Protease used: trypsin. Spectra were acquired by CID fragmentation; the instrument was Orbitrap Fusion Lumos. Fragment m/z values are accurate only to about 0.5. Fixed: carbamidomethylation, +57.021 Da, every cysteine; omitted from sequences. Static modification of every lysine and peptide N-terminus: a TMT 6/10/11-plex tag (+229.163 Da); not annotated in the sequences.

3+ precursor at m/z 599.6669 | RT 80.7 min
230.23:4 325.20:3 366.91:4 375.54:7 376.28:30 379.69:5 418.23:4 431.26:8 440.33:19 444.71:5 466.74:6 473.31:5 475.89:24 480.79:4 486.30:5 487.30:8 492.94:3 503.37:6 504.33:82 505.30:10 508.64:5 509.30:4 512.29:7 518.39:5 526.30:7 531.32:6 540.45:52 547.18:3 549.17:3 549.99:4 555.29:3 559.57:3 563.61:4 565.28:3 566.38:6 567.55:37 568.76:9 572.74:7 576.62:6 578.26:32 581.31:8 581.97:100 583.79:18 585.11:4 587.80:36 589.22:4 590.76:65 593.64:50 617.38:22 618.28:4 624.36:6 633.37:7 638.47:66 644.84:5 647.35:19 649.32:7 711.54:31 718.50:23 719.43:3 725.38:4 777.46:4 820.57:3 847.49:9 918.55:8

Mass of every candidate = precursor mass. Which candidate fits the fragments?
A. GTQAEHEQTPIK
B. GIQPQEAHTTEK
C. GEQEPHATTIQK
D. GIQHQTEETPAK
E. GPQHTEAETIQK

Candidate E. Looking at matched b and y ions, we get 4 for A, 3 for B, 8 for C, 5 for D and 16 for E.

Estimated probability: 99%
Peak labels: {"581.97": "b9-H2O++", "504.33": "y2", "638.47": "b10-H2O++", "590.76": "b9++", "540.45": "b8++", "593.64": "prec-H2O+++", "711.54": "b11++", "376.28": "y1", "475.89": "b7++", "718.50": "y4", "617.38": "y3", "647.35": "b10++", "440.33": "b6++", "505.30": "y2 M+1", "847.49": "y5", "487.30": "y2-NH3", "918.55": "y6", "649.32": "b4", "512.29": "b3", "486.30": "y2-H2O", "618.28": "y3 M+1", "719.43": "y4 M+1"}